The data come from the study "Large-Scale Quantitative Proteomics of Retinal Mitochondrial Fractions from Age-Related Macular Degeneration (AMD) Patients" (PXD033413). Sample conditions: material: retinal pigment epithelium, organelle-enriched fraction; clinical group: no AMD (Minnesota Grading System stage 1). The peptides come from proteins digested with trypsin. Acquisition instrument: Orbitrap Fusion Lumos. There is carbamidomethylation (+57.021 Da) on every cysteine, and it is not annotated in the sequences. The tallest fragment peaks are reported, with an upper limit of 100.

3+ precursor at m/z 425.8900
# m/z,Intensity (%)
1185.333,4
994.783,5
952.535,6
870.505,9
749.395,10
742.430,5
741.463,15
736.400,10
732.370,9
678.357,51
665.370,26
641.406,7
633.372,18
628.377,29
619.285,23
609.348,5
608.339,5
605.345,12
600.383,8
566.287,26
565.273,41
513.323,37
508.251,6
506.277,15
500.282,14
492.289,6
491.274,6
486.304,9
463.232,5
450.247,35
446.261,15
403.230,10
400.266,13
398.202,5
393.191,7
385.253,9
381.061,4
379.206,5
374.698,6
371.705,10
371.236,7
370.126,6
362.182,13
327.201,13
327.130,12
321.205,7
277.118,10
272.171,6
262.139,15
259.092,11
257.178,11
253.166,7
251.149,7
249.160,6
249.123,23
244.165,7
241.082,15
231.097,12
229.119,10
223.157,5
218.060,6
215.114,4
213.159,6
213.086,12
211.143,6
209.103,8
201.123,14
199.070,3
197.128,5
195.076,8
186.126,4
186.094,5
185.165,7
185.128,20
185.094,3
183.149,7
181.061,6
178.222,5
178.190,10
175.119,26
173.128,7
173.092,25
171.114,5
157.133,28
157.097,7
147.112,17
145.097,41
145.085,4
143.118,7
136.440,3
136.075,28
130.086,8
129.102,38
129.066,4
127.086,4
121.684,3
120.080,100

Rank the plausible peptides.
#1 FEEELDIRPK | firm, 99%

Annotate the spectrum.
{"120.08": "immonium F", "129.10": "y1-H2O", "130.09": "y1-NH3", "147.11": "y1", "244.17": "y2", "249.12": "a2", "257.18": "y4++", "277.12": "b2", "371.24": "y6++", "400.27": "y3", "491.27": "y8-H2O++", "500.28": "y8++", "565.27": "b9++", "628.38": "y5", "741.46": "y6", "870.51": "y7"}

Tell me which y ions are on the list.
y1, y2, y3, y4, y5, y6, y7 and y8.